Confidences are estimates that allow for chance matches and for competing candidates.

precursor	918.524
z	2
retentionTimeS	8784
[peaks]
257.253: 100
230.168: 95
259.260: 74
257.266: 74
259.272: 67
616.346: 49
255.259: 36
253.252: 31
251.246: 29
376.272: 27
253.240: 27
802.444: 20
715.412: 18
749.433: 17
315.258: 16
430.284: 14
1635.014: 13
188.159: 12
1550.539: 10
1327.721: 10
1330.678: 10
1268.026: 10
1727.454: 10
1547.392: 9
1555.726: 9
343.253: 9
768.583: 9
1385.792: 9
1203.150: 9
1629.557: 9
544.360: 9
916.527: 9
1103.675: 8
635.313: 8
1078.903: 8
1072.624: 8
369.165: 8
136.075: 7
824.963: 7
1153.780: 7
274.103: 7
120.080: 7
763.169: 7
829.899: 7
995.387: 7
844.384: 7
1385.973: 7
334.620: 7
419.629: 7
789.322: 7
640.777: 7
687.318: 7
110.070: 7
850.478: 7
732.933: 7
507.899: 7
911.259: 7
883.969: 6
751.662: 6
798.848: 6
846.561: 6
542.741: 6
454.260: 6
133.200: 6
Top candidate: (+229.16)-LSADVSIATPFEK(+229.16) (prob. 0.99)
PTMs: a TMT 6/10/11-plex tag on the N-terminus and a TMT 6/10/11-plex tag on K13
Molecular formula: C78[13C]8H140N16[15N]2O25
Source protein: Vitellinogen open beta-sheet domain-containing protein (MGAL_10B011716, A0A8B6HL13)
Stretches of unproven order: A3-D4, I7-A8, P10-E12
Fragment annotation:
376.27,y1 +K(+229.16)
749.43,y4 +PFE
850.48,y5 +T
343.25,b1 +(+229.16)-L
430.28,b2 +S
616.35,b4 +AD
715.41,b5 +V
802.44,b6 +S
315.26,a1
120.08,F immonium
230.17,tag ion

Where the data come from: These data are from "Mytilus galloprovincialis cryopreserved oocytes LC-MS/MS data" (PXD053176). Sample source (organism): Mytilus galloprovincialis. Experimental condition: material: oocytes; multiplexed conditions: seawater control, DMSO 1.5 M, ethylene glycol 1.5 M, each cryoprotectant with flash freezing or monitored slow freezing; fraction: 7. Digestion of the proteins employed trypsin. The instrument in this experiment was LTQ Orbitrap Elite.